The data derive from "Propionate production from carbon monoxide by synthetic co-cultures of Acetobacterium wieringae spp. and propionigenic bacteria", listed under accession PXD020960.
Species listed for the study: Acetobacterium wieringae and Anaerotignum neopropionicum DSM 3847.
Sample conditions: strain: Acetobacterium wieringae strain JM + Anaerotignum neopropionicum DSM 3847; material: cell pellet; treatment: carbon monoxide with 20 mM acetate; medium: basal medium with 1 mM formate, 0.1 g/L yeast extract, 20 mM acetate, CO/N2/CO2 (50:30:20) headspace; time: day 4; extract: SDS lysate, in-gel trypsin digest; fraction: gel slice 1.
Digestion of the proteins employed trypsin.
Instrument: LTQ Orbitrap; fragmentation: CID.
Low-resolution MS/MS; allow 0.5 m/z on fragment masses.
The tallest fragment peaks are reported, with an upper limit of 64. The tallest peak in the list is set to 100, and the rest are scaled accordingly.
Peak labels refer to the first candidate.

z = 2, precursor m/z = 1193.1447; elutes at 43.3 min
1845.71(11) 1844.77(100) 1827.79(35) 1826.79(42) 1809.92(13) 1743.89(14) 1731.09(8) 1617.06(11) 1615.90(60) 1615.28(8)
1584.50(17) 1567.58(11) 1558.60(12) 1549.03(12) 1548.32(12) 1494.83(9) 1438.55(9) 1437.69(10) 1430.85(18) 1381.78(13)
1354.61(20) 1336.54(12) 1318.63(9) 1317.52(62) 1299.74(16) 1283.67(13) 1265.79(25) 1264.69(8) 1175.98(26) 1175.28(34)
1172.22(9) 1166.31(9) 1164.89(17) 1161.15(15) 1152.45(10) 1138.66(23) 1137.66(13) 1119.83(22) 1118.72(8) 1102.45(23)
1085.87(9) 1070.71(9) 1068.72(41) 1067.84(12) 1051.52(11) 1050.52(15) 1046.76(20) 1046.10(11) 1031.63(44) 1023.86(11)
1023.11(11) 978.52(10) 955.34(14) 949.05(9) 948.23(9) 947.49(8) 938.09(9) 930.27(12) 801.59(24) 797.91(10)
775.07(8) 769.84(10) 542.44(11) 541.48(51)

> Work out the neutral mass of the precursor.
It is 2384.275 Da, since (m/z − 1.00728) × 2 gives that value.

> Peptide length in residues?
22 amino acid residues.

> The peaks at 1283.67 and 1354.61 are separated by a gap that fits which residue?
It works out to 70.94, which fits alanine (A) (residue mass 71.04).

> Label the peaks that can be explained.
y5 = 541.48, y7 = 801.59, y8 = 930.27, y9 = 1031.63, y10 = 1102.45, y12 = 1317.52, y13 = 1430.85, y14 = 1558.60, y15 = 1615.90, y16 = 1743.89, y19++ = 1023.11, b9 = 955.34, b10 = 1068.72, b12 = 1283.67, b13 = 1354.61, y12-H2O = 1299.74, b10-H2O = 1050.52, b13-H2O = 1336.54, b14-H2O = 1437.69, b15-NH3 = 1567.58, b17-H2O = 1826.79, y17 or b17 = 1844.77, y5 M+1 = 542.44, y12 M+1 = 1318.63, b14-H2O M+1 = 1438.55, y15 M+1 = 1617.06, b17-H2O M+1 = 1827.79

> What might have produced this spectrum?
NLIEATQGQINTATEM[Oxidation]IPIALK, firm

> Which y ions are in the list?
y5, y7, y8, y9, y10, y12, y13, y14, y15, y16 and y19.

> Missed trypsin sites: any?
Count: 0.